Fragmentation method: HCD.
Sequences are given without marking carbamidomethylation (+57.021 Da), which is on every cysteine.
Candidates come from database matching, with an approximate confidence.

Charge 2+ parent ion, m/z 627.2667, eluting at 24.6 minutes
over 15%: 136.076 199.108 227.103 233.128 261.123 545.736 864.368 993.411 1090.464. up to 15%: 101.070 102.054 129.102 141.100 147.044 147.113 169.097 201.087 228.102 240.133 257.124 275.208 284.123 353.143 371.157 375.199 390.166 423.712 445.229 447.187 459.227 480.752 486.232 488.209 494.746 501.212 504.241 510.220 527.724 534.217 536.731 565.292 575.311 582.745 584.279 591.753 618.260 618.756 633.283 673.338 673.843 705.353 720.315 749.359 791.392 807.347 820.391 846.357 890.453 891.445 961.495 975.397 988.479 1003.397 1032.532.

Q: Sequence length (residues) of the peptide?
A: It has 11 residues.

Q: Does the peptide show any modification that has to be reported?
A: The answer is no.

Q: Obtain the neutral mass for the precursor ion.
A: The expression (m/z − 1.00728) × 2 evaluates to 1252.519 Da.

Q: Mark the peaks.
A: 545.736: y10^2 | 864.368: y8 | 993.411: y9 | 136.076: imm(Y) | 227.103: internal-PE | 233.128: a2 | 1090.464: y10 | 261.123: b2 | 199.108: internal-PE-28 | 720.315: y6 | 807.347: y7 | 536.731: y10-18^2 | 504.241: y4 | 975.397: y9-18 | 390.166: b3 | 633.283: y5 | 375.199: y3 | 284.123: internal-PEG | 102.054: imm(E) | 618.756: parent-17^2 | 618.260: parent-18^2 | 371.157: internal-PEGS | 846.357: y8-18 | 201.087: y2-18 | 582.745: b10^2 | 488.209: y9-18^2 | 534.217: b5 | 447.187: b4 | 486.232: y4-18

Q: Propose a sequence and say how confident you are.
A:
1) YPEGSSEEREA | 99%

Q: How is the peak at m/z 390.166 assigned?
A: The m/z 390.166 peak is b3, meaning the first 3 residues (YPE), charge 1+.

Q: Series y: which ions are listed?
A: y3, y4, y5, y6, y7, y8, y9 and y10.

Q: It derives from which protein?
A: Protein-glutamine gamma-glutamyltransferase 2 (TGM2, P21980), residues 445 to 455.